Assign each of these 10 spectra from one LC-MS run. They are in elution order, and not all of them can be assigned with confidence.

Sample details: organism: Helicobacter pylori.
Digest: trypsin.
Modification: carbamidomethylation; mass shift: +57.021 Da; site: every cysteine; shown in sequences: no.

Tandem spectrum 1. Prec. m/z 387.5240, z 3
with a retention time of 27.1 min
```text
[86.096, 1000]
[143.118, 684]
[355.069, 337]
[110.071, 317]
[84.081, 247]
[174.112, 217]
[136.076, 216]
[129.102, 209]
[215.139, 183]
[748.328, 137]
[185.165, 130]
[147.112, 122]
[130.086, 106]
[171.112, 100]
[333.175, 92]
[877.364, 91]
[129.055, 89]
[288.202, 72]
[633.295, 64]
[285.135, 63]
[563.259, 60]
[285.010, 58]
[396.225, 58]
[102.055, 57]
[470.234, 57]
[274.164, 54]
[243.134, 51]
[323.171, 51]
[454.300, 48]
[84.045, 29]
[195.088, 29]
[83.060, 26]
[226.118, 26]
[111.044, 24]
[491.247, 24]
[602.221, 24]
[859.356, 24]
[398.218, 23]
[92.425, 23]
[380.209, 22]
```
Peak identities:
  147.112 y1
  333.175 y3
  470.234 y4
  633.295 y5
  748.328 y6
  877.364 y7
  171.112 b2
  129.102 y1-H2O
  130.086 y1-NH3
  859.356 y7-H2O
  143.118 a2
  195.088 int(HG)
  215.139 int(LE-CO)
  243.134 int(LE)
  84.045 imm(E-H2O)
  84.081 imm(K-NH3)
  86.096 imm(L/I)
  102.055 imm(E)
  110.071 imm(H)
  136.076 imm(Y)
Sequence: AVLEDYHGEK
P(correct): 99%
Species: Helicobacter pylori

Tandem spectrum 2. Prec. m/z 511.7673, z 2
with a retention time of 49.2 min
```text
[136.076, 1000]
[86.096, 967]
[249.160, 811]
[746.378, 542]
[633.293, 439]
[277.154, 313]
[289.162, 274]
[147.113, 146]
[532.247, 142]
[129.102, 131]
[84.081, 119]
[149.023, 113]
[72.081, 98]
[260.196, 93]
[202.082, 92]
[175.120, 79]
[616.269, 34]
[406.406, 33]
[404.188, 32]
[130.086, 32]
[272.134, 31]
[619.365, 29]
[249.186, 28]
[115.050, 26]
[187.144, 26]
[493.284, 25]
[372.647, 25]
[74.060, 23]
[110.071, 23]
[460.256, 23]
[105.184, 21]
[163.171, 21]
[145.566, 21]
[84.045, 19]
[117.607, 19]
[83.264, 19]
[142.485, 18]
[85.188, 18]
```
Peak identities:
  175.120 y1
  289.162 y2
  404.188 y3
  532.247 y4
  633.293 y5
  746.378 y6
  277.154 b2
  272.134 y2-NH3
  616.269 y5-NH3
  249.160 a2
  74.060 imm(T)
  84.045 imm(Q-NH3)
  86.096 imm(L/I)
  136.076 imm(Y)
Sequence: YLITQDNR
P(correct): 98%

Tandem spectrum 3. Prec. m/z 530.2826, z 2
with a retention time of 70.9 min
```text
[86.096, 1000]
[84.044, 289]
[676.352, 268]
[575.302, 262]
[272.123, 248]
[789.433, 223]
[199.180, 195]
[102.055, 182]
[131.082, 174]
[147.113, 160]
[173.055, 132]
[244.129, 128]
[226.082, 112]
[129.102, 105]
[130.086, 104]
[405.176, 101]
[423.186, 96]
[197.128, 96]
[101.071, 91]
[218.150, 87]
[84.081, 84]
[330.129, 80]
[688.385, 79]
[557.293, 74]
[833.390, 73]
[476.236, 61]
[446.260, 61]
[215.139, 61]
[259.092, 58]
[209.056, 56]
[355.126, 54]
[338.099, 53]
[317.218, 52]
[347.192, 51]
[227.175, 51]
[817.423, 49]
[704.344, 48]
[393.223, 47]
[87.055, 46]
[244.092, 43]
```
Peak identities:
  147.113 y1
  218.150 y2
  446.260 y4
  575.302 y5
  688.385 y6
  259.092 b2
  129.102 y1-H2O
  130.086 y1-NH3
  557.293 y5-H2O
  102.055 a1
  84.044 imm(E-H2O)
  84.081 imm(K-NH3)
  86.096 imm(L/I)
Sequence: EEIIEIDAK
P(correct): 95%
Species: Helicobacter pylori

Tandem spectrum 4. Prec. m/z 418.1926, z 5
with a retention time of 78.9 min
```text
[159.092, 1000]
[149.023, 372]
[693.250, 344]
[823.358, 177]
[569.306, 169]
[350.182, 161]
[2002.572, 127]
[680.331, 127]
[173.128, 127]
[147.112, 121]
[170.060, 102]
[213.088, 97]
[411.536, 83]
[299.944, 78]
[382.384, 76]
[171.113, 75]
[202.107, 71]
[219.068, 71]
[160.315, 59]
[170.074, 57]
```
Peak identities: none
Sequence: unassigned

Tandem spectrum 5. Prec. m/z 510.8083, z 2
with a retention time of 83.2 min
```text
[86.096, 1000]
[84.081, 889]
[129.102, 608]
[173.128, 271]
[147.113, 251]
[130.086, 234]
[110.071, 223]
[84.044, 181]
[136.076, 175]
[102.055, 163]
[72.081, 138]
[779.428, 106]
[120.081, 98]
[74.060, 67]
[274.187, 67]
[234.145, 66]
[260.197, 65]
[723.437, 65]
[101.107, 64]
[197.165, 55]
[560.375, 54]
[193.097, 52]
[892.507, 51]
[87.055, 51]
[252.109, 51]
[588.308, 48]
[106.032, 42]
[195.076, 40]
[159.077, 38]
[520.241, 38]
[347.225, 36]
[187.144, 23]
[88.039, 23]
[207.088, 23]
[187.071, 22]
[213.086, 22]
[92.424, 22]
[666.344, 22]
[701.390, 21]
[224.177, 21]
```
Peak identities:
  147.113 y1
  260.197 y2
  666.344 y5
  779.428 y6
  892.507 y7
  129.102 y1-H2O
  130.086 y1-NH3
  224.177 b2-H2O
  234.145 b4-NH3^2
  101.107 a1
  520.241 int(IENY)
  84.044 imm(E-H2O)
  84.081 imm(K-NH3)
  86.096 imm(L/I)
  87.055 imm(N)
  102.055 imm(E)
  136.076 imm(Y)
Sequence: KLIENYIK
P(correct): 85%
Other possibilities: KIFESGVIK, probability 5%

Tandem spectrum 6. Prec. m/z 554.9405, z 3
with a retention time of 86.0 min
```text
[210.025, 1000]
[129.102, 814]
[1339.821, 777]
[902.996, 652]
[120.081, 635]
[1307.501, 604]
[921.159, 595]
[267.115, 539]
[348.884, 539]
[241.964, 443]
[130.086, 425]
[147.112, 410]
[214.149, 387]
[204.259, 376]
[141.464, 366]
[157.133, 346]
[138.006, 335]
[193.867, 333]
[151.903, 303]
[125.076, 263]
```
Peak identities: none
Sequence: no confident match

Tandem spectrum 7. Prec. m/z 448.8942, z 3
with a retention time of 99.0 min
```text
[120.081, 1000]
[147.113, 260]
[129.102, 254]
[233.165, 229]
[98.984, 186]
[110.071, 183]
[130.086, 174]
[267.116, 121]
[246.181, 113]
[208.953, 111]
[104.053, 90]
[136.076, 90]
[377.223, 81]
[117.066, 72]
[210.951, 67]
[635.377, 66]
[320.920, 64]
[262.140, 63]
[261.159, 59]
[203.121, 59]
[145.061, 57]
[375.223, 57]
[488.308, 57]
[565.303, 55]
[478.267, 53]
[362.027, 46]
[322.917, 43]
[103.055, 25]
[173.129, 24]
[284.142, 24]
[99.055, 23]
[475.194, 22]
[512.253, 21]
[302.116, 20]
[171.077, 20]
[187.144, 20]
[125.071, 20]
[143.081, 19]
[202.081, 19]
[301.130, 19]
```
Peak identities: none
Sequence: no peptide assigned

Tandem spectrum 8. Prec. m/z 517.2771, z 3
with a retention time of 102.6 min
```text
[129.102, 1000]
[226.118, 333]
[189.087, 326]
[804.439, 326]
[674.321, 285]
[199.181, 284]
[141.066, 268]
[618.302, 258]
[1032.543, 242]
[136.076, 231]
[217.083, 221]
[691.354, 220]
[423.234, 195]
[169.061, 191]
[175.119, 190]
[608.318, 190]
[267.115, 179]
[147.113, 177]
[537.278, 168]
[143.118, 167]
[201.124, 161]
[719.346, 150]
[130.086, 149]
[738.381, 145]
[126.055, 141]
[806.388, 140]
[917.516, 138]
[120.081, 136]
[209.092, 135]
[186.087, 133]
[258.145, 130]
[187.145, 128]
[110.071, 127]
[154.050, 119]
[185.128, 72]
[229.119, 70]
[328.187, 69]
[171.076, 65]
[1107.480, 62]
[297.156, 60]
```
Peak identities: none
Sequence: no peptide assigned

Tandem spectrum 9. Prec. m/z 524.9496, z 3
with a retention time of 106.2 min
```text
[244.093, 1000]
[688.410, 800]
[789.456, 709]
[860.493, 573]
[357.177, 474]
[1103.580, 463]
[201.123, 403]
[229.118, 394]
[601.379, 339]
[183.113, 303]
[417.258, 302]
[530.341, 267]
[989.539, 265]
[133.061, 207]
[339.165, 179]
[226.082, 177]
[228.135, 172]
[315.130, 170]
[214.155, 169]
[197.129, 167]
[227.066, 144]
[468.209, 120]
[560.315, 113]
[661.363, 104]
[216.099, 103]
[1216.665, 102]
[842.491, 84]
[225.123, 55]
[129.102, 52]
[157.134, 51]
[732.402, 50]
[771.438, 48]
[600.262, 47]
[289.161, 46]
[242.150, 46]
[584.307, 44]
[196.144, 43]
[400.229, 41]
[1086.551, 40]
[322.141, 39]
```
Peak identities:
  417.258 y3
  530.341 y4
  601.379 y5
  688.410 y6
  789.456 y7
  860.493 y8
  989.539 y9
  1103.580 y10
  1216.665 y11
  229.118 b2
  357.177 b3
  584.307 b5
  129.102 y1-H2O
  400.229 y3-NH3
  842.491 y8-H2O
  1086.551 y10-NH3
  339.165 b3-H2O
  201.123 a2
  214.155 int(QL-CO)
  216.099 int(DQ-CO)
  228.135 int(LN)
  242.150 int(QL)
  244.093 int(DQ)
  315.130 int(NEA)
Sequence: IDQLNEATSAINRK
P(correct): 99%
Species: Helicobacter pylori

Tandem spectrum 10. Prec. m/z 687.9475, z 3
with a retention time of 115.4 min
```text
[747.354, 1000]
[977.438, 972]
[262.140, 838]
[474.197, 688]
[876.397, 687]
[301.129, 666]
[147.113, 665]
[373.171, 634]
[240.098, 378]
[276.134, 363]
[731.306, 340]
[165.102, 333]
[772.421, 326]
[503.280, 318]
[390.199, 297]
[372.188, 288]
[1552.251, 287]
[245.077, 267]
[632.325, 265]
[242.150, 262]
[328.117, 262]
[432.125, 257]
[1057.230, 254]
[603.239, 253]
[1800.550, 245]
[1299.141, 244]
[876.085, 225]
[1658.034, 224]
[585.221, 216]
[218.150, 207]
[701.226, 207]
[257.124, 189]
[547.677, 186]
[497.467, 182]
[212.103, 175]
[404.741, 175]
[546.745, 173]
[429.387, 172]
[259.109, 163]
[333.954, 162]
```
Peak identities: none
Sequence: no reliable match